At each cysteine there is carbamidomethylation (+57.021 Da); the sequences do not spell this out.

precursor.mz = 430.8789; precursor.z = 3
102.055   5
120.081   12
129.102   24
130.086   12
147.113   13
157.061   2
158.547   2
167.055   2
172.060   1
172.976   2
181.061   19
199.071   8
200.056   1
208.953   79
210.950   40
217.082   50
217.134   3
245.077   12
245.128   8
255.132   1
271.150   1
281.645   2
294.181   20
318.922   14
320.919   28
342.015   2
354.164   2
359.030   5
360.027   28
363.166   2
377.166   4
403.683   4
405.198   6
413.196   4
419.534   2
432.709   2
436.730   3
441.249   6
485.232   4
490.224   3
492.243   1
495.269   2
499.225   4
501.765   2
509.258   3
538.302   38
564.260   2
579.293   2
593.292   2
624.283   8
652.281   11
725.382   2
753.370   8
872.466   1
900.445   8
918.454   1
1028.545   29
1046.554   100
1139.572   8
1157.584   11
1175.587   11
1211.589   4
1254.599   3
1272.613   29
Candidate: DEGGRHTPFFK, very high, 99%
Modifications: none
Chemical formula: C58H83N17O17
Precursor error: -0.3 ppm
Backbone bonds with an ion: 8 of 10
Protein: Elongation factor Tu (tufA, P0A6N3)
Location: 315-325
Organism: Escherichia coli
Residues the ladder does not order: G4-H6
Annotation:
102.055   5 <immonium E>
120.081   12 <immonium F>
129.102   24 <y(1)-H2O>
130.086   12 <y(1)-NH3>
147.113   13 <y(1)>
157.061   2 <n/a>
158.547   2 <n/a>
167.055   2 <n/a>
172.060   1 <n/a>
172.976   2 <n/a>
181.061   19 <n/a>
199.071   8 <n/a>
200.056   1 <n/a>
208.953   79 <n/a>
210.950   40 <n/a>
217.082   50 <a(2)>
217.134   3 <internal PF-CO>
245.077   12 <b(2)>
245.128   8 <internal PF>
255.132   1 <n/a>
271.150   1 <internal GGR>
281.645   2 <n/a>
294.181   20 <y(2)>
318.922   14 <n/a>
320.919   28 <n/a>
342.015   2 <n/a>
354.164   2 <n/a>
359.030   5 <n/a>
360.027   28 <n/a>
363.166   2 <n/a>
377.166   4 <b(7) 2+>
403.683   4 <n/a>
405.198   6 <n/a>
413.196   4 <n/a>
419.534   2 <n/a>
432.709   2 <n/a>
436.730   3 <n/a>
441.249   6 <y(3)>
485.232   4 <n/a>
490.224   3 <b(9)-H2O 2+>
492.243   1 <n/a>
495.269   2 <y(8) 2+>
499.225   4 <b(9) 2+>
501.765   2 <n/a>
509.258   3 <n/a>
538.302   38 <y(4)>
564.260   2 <n/a>
579.293   2 <y(10)-H2O 2+>
593.292   2 <n/a>
624.283   8 <a(6)>
652.281   11 <b(6)>
725.382   2 <n/a>
753.370   8 <n/a>
872.466   1 <n/a>
900.445   8 <n/a>
918.454   1 <n/a>
1028.545   29 <y(9)-H2O>
1046.554   100 <y(9)>
1139.572   8 <n/a>
1157.584   11 <y(10)-H2O>
1175.587   11 <y(10)>
1211.589   4 <n/a>
1254.599   3 <n/a>
1272.613   29 <n/a>

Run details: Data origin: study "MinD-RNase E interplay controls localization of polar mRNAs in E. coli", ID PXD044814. The biological material was derived from Escherichia coli. The study asks which proteins localize E. coli mRNAs to the cell poles. Polar transcripts tagged with MS2 binding sites, or an untagged binding-site control, were expressed in a minicell-producing strain. Proteins bound to MS2-GFP were pulled down from purified minicells with anti-GFP and identified by LC-MS/MS. The sample: strain: chi1488 (minicell-producing); material: minicells (cell poles); extract: anti-GFP pull-down of MS2-GFP-bound RNA, on-bead tryptic digest. The digestion used trypsin. Run on Q Exactive Plus. Multiply charged fragments may be listed at their singly charged m/z, since the data were charge-deconvoluted.